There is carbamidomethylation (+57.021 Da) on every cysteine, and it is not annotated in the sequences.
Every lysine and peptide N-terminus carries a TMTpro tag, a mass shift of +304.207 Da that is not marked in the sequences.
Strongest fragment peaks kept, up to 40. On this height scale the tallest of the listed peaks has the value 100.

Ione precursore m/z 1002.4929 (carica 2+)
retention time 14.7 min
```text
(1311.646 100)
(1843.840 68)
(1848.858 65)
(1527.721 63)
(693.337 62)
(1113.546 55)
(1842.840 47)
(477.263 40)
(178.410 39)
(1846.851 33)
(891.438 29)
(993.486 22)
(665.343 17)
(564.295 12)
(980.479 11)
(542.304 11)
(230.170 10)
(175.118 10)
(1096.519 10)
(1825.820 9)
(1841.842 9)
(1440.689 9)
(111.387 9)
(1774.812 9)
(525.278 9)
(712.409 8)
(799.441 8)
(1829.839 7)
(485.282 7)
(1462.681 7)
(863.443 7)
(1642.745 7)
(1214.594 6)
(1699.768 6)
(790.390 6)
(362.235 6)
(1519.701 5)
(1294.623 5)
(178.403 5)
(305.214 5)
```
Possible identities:
1. GDSEPTPGCSGLGPGGVR, probability 0.99
PTMs: only the fixed ones
Precursor neutral mass: 2002.971 Da
Labelled peaks:
* 175.118 = y1
* 305.214 = tag ion
* 362.235 = b1
* 477.263 = b2
* 485.282 = y5
* 525.278 = y6-NH3
* 542.304 = y6
* 564.295 = b3
* 665.343 = a4
* 693.337 = b4
* 712.409 = y8
* 790.390 = b5
* 799.441 = y9
* 863.443 = a6
* 891.438 = b6
* 993.486 = precursor-H2O 2+
* 1096.519 = y12-NH3
* 1113.546 = y12
* 1214.594 = y13
* 1294.623 = y14-NH3
* 1311.646 = y14
* 1440.689 = y15
* 1462.681 = b12
* 1519.701 = b13
* 1527.721 = y16
* 1642.745 = y17

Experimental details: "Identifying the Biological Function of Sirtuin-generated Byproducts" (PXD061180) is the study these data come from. Sample source (organism): Homo sapiens. The sample: strain: HCT116; material: cell lysate; extract: soluble fraction after 48-58 °C heat gradient; multiplexed treatments: water control, O-acetyl-ADP-ribose, ADP-ribose, nicotinamide, NAD, AMP (1 mM each). The protein sample was treated with trypsin for digestion. Instrument = Orbitrap Fusion Lumos; fragmentation = HCD.